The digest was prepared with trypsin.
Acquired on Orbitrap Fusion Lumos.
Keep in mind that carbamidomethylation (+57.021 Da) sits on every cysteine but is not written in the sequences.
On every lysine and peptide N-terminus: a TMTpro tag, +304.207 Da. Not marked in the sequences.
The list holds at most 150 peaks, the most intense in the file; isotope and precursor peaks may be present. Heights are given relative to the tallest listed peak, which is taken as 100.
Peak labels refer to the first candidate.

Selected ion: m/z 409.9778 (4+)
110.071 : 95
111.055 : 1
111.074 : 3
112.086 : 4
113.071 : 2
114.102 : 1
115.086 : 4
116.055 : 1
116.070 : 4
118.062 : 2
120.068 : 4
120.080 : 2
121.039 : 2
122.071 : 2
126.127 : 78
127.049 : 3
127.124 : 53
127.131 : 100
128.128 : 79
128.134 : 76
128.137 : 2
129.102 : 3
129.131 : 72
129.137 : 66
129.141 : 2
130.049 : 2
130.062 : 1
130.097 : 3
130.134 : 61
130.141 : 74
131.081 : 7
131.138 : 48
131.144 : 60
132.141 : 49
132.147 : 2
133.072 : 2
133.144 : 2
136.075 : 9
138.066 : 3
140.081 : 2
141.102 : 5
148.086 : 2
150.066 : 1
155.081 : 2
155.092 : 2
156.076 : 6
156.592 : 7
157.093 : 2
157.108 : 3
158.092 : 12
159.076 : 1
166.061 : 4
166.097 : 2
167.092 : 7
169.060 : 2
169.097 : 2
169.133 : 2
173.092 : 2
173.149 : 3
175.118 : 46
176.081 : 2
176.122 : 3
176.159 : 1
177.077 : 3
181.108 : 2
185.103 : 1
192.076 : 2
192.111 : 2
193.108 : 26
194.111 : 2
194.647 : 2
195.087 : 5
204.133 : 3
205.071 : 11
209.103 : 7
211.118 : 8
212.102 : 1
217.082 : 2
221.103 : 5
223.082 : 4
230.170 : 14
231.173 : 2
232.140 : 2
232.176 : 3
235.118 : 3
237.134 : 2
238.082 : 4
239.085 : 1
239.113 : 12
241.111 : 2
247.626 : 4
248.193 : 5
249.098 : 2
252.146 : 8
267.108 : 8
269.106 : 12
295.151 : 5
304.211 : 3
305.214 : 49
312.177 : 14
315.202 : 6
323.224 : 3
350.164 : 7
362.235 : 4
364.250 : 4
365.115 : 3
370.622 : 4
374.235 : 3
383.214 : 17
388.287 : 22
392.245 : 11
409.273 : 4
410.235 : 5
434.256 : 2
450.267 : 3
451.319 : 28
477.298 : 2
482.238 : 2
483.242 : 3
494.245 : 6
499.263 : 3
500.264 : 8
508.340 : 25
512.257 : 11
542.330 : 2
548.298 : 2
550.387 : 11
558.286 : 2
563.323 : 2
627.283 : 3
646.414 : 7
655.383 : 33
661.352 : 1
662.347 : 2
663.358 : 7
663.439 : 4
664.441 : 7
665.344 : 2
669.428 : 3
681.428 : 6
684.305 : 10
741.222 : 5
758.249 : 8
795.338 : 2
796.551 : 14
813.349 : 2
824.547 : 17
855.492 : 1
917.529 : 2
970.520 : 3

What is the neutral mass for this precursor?
That works out to 1635.882 Da: (m/z − 1.00728) × 4.

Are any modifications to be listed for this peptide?
Modifications to report: none.

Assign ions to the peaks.
175.118 = y1; 312.177 = y2; 156.592 = y2++; 383.214 = y3; 192.111 = y3++; 512.257 = y4; 627.283 = y5; 684.305 = y6; 813.349 = y7; 392.245 = b1; 824.547 = b2; 477.298 = b3++; 563.323 = b5++; 663.358 = b7++; 157.108 = y1-H2O; 158.092 = y1-NH3; 295.151 = y2-NH3; 494.245 = y4-H2O; 247.626 = y4-H2O++; 795.338 = y7-H2O; 364.250 = a1; 796.551 = a2; 110.071 = imm H; 112.086 = imm R-NH3; 305.214 = cleaved tag; 126.127 = reporter; 127.124 = reporter; 127.131 = reporter; 128.128 = reporter; 128.134 = reporter; 128.137 = reporter; 129.131 = reporter; 129.137 = reporter; 129.141 = reporter; 130.134 = reporter; 130.141 = reporter; 131.138 = reporter; 131.144 = reporter; 132.141 = reporter; 132.147 = reporter; 133.144 = reporter; 111.074 = imm H M+1; 157.093 = y2++ M+1; 176.122 = y1 M+1

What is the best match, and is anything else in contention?
SKEGDEAHR (99%)

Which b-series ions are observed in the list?
b1, b2, b3, b5 and b7.